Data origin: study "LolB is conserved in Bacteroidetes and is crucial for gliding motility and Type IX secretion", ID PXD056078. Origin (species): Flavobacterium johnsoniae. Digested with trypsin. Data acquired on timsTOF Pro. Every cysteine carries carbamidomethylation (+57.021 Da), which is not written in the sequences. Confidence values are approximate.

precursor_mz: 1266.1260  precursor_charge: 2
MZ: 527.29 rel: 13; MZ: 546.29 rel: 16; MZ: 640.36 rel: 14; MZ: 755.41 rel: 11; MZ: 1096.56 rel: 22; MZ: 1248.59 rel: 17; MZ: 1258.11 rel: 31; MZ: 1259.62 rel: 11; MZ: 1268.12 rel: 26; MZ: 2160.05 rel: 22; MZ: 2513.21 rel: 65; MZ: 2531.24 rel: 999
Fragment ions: 546.29 = y5; 527.29 = b5; 640.36 = b6; 755.41 = b7; 1096.56 = b10; 2531.24 = p
ID: ELQGVLDNNIQNGGEYQINDGIK [60%]
Observed mass: 2530.237 Da